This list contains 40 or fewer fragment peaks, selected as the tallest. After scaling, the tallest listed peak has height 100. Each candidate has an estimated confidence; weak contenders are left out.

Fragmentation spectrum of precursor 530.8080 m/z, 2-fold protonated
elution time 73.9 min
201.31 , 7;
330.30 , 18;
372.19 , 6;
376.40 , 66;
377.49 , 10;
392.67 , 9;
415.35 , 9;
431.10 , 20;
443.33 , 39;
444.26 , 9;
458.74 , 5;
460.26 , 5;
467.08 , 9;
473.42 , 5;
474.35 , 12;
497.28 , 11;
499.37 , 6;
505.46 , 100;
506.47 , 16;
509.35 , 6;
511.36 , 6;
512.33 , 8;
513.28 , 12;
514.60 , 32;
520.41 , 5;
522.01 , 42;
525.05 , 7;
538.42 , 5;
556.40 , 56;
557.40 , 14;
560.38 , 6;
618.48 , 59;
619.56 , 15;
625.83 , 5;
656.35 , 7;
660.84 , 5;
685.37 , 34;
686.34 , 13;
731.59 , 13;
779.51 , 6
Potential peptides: {"AEEILEK[+229.1629]": "98%"}
PTMs: a TMT 6/10/11-plex tag on K7 | Taxon: Mus musculus | Observed mass: 1059.601 Da
Ions assigned:
- b2, 201.31
- b3, 330.30
- y1, 376.40
- y1 iso1, 377.49
- a4, 415.35
- y5^2, 431.10
- b4, 443.33
- b4 iso1, 444.26
- y2, 505.46
- y2 iso1, 506.47
- precursor-H2O^2, 522.01
- b5-H2O, 538.42
- b5, 556.40
- b5 iso1, 557.40
- y3, 618.48
- y3 iso1, 619.56
- b6, 685.37
- b6 iso1, 686.34
- y4, 731.59

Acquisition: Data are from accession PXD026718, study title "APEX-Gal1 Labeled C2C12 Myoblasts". The origin of the sample is Mus musculus. The sample: strain: C2C12; material: myoblast cells; treatment: APEX-galectin-1 proximity labeling; extract: streptavidin enrichment of biotinylated proteins. Proteins were digested with trypsin. Fragment spectra were generated by CID and measured on Orbitrap Fusion. Fragment m/z values are accurate only to about 0.5.